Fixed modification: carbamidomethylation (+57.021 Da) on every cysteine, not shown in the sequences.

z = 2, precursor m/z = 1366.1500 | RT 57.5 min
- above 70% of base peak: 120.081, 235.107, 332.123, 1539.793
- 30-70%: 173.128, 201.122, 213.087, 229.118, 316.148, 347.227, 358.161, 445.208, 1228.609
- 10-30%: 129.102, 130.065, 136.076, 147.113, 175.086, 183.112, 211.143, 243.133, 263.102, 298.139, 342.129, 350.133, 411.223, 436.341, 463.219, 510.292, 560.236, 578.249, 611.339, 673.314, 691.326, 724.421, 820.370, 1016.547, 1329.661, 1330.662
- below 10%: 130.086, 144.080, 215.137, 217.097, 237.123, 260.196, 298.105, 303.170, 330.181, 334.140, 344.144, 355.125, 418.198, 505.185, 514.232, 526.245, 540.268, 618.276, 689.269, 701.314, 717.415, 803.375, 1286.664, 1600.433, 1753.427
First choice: DFSLDLEADGQPLTPDEYLTYSLK as its M+1 isotope, 85%
Modified residues: none | Molecular formula: C123H184N26O44 | Monoisotopic mass: 2729.2960 Da | Explained intensity: 82% | Backbone bonds with an ion: 15 of 23 | Species: Homo sapiens | Stretches of unproven order: D1-F2, A8-Q11, P12-L13, P15-Y18
Labelled peaks:
F immonium: 120.081
y1-H2O: 129.102
y1-NH3: 130.086
Y immonium: 136.076
y1: 147.113
internal SL-CO: 173.128
internal SL-H2O: 183.112
internal SL: 201.122
internal PL: 211.143
internal PD: 213.087
internal LT: 215.137
internal LD: 229.118
a2: 235.107
internal LE: 243.133
y2: 260.196
b2: 263.102
internal SLD-H2O: 298.139
internal SLD: 316.148
b3-H2O: 332.123
internal PDE: 342.129
y3: 347.227
b3: 350.133
internal DLE: 358.161
b4-H2O: 445.208
b4: 463.219
y4: 510.292
b5-H2O: 560.236
b5: 578.249
y5: 611.339
internal PDEYL: 618.276
b6-H2O: 673.314
b6: 691.326
y6: 724.421
b7: 820.370
y10: 1228.609
y11: 1329.661
y11 iso1: 1330.662
y13: 1539.793

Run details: The sample derives from Homo sapiens. Protease for the digest: trypsin. Precursor fragmentation: HCD.